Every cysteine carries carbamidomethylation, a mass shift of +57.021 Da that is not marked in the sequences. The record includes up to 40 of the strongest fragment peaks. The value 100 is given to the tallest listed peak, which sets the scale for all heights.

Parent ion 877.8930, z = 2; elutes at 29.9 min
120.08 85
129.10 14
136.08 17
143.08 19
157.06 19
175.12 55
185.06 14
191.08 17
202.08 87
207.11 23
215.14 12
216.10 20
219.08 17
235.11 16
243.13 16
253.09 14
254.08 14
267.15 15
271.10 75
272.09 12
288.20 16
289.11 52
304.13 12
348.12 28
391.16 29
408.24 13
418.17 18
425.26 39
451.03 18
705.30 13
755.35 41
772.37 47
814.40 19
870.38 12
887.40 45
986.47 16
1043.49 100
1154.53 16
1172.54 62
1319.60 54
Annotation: 175.12 is y1, 288.20 is y2, 425.26 is y3, 772.37 is y5, 887.40 is y6, 986.47 is y7, 1043.49 is y8, 1172.54 is y9, 1319.60 is y10, 202.08 is b2, 289.11 is b3, 408.24 is y3-NH3, 755.35 is y5-NH3, 870.38 is y6-NH3, 1154.53 is y9-H2O, 185.06 is b2-NH3, 271.10 is b3-H2O, 272.09 is b3-NH3, 418.17 is b4-H2O, 207.11 is SF-CO internal, 235.11 is SF internal, 348.12 is W[Dioxidation]E internal, 120.08 is imm F
Best candidate: SNSFFEGVDW[Dioxidation]EHIR (fairly high)
Modified residues: dioxidation on W10; Mass error: +1.0 ppm; Matched intensity: 76%; Cleavages seen: 11 of 13; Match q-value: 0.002; From protein: Serine/threonine-protein kinase 38 (STK38, Q15208)

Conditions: The material is from Homo sapiens. Sample conditions: strain: MDA-MB-468; material: cell lysate; extract: anti-Flag immunopurification, on-bead digest. Digested with trypsin. These are HCD spectra acquired on Q Exactive Plus.